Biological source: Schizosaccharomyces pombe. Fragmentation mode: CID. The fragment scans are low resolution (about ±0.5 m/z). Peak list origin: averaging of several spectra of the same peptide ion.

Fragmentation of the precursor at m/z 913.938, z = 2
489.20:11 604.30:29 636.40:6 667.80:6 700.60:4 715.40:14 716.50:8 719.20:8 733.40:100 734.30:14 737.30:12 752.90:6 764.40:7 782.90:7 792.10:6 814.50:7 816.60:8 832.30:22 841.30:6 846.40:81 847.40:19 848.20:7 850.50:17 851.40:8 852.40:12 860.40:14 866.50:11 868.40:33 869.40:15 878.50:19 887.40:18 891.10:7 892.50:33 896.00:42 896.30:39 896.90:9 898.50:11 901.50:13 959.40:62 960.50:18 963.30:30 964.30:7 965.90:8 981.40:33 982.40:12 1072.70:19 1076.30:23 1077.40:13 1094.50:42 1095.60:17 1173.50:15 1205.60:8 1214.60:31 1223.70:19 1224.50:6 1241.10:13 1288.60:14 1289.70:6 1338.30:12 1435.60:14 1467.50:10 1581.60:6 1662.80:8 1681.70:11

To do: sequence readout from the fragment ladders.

Converting the precursor at m/z 913.938 (2+) to neutral mass gives 1825.861 Da.

In the y series, reading runs from the C-terminus and begins at water plus a proton (19.018):
y? 489.20: +470.18 = a gap of unknown composition
y? 604.30: +115.10 = D
y? 733.40: +129.10 = E
y? 846.40: +113.00 = L/I
y? 959.40: +113.00 = L/I
y? 1072.70: +113.30 = L/I
y? 1173.50: +100.80 = T
y? 1288.60: +115.10 = D
y? 1435.60: +147.00 = F
End of the y ladder to MH+: 391.27 = a gap of unknown composition

b ladder as read from the N-terminus, with a proton (1.007) as the base:
b? 868.40: +867.39 = a gap of unknown composition
b? 981.40: +113.00 = L/I
b? 1094.50: +113.10 = L/I
b? 1223.70: +129.20 = E
b? 1467.50: +243.80 = maybe D + E, or F + P, or L/I + M, or M(+15.99) + P; order not shown
b? 1581.60: +114.10 = N
From the final b ion to the whole peptide (MH+ minus water): 227.26 = maybe A + R, or K/Q + V, or L/I + N; order not shown

Joining the ladders at b 1467.50 and y 489.20: 128.82 = E

Partial sequence: <391.27>FDTLLLEDEN<227.26>. Leu and Ile weigh the same, so both are written L.

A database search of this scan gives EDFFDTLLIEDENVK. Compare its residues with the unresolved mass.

EDF accounts for the 391.27 gap (calc. 391.138).
VK accounts for the 227.26 gap (calc. 227.163).
Its calculated mass is 1825.862 Da, and the precursor gives 1825.861.

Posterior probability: 99%
Fragment ions: 489.20 y(4) | 604.30 y(5) | 715.40 y(6)-H2O | 716.50 y(6)-H2O M+1 | 733.40 y(6) | 734.30 y(6) M+1 | 737.30 b(6)-H2O | 782.90 y(13)-H2O 2+ | 792.10 y(13) 2+ | 846.40 y(7) | 847.40 y(7) M+1 | 850.50 b(7)-H2O | 851.40 b(7)-H2O M+1 | 868.40 b(7) | 869.40 b(7) M+1 | 959.40 y(8) | 960.50 y(8) M+1 | 963.30 b(8)-H2O | 964.30 b(8)-H2O M+1 | 981.40 b(8) | 982.40 b(8) M+1 | 1072.70 y(9) | 1094.50 b(9) | 1095.60 b(9) M+1 | 1173.50 y(10) | 1205.60 b(10)-H2O | 1223.70 b(10) | 1224.50 b(10) M+1 | 1288.60 y(11) | 1289.70 y(11) M+1 | 1435.60 y(12) | 1467.50 b(12) | 1581.60 b(13) | 1662.80 b(14)-H2O